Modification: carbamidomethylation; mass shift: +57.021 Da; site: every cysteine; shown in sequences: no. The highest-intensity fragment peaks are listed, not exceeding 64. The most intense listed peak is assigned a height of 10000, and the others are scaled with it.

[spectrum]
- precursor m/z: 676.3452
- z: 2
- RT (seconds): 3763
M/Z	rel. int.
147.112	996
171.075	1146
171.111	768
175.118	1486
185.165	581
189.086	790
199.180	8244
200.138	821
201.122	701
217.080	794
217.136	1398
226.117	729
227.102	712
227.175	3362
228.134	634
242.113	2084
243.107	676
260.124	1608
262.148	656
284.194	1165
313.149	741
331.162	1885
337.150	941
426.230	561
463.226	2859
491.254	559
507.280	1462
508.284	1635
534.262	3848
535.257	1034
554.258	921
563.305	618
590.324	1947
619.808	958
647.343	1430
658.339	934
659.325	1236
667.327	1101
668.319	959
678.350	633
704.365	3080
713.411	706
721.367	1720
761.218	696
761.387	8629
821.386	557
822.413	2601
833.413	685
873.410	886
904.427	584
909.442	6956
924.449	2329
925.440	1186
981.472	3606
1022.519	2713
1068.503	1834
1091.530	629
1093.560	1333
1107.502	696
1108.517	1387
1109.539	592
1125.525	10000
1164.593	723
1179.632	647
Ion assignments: y13 at 1125.525 | y9 at 761.387 | a2 at 199.180 | y6 at 534.262 | y11 at 981.472 | b2 at 227.175 | y8 at 704.365 | y5 at 463.226 | y10 at 924.449 | y12 at 1068.503 | y1 at 175.118 | y7 at 647.343 | b3 at 284.194 | y14²⁺ at 619.808 | y13-H2O²⁺ at 554.258 | internal-LG at 171.111 | y2 at 262.148 | internal-GGL at 228.134
Candidate sequences:
- LLGSGYGGLAGGSSR (90%)
Calculated monoisotopic mass: 1350.6892 Da
Precursor mass error: -9.9 ppm
Observed mass: 1350.676 Da
Stretches of unproven order: G11-S13
Probable second peptide in the scan: TSAALSTMGSAISR [z=2] - b2 at 189.086 | b3 at 260.124 | b4 at 331.162 | y6 at 590.324 | y7 at 721.367 | y8 at 822.413 | y9 at 909.442 | y10 at 1022.519 | b12 at 1091.530 | y11 at 1093.560 | y12 at 1164.593

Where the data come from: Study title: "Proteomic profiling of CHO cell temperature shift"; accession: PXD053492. The sample comes from Cricetulus griseus. Sample conditions: strain: CHO-K1 (monoclonal antibody producing); material: cells; medium: SFM-II; treatment: 37 °C (no shift). Peptides were generated by digestion with trypsin. Acquisition: HCD on Orbitrap Eclipse.